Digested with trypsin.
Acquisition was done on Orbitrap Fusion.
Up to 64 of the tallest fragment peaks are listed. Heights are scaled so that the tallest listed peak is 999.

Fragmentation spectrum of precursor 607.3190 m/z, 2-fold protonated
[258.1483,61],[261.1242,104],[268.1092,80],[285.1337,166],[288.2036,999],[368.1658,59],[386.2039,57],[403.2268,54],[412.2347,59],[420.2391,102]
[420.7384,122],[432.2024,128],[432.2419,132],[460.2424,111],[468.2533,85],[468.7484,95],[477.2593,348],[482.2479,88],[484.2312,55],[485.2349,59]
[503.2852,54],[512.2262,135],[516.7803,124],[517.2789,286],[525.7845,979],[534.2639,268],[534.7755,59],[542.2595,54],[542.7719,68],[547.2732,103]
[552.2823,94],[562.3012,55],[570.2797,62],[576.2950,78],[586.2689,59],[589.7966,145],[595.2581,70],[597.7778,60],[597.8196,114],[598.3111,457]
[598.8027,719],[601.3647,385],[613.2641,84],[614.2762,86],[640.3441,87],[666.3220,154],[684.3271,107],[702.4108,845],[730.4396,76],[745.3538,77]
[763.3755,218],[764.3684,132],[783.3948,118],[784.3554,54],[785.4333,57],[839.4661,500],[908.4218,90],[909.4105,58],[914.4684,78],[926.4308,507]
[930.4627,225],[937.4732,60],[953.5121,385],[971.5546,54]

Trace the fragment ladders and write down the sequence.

The 2+ precursor at m/z 607.3190 corresponds to a neutral mass of 1212.623 Da.

y series, read from the C-terminus, starting from water plus a proton (19.018):
y2 288.2036: +269.1858 = tentatively L/I + R, order unknown
y3 403.2268: +115.0232 = D
y5 601.3647: +198.1379 = possibly V + V
y6 702.4108: +101.0461 = T
y7 839.4661: +137.0553 = H
y8 953.5121: +114.0460 = N
Spacing between the final y ion and MH+: 260.12 = tentatively L/I + M(+15.99), or P + Y, order unknown

b ladder as read from the N-terminus, with a proton (1.007) as the base:
b2 261.1242: +260.1169 = tentatively L/I + M(+15.99), or P + Y, order unknown
b4 512.2262: +251.1020 = tentatively H + N, order unknown
b5 613.2641: +101.0379 = T
b ion 926.4308: +313.1667 = an unread stretch
The gap from the last b ion to the whole peptide (MH+, less water) is 269.19, which corresponds to tentatively L/I + R, order unknown

The steps fix [260.1169]NHT[198.1379]D[269.1858], where a mass stands for residues that they leave open.

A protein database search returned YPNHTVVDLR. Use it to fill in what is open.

The gap of 260.1169 is YP, calculated 260.116.
The gap of 198.1379 is VV, calculated 198.137.
The gap of 269.1858 is LR, calculated 269.185.
The peptide's calculated mass is 1212.625 Da.

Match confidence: 99%
Peak annotations: y2 at 288.20, y3 at 403.23, y5 at 601.36, y6 at 702.41, y7 at 839.47, y7²⁺ at 420.24, y8 at 953.51, y8²⁺ at 477.26, y9²⁺ at 525.78, b2 at 261.12, b4 at 512.23, b5 at 613.26, b8 at 926.43, y3-NH3 at 386.20, y8-H2O²⁺ at 468.25, y8-NH3²⁺ at 468.75, y9-H2O²⁺ at 516.78, y9-NH3²⁺ at 517.28, b5-H2O at 595.26, b8-H2O at 908.42, b8-NH3 at 909.41, a4 at 484.23, precursor-H2O²⁺ at 598.31, precursor-NH3²⁺ at 598.80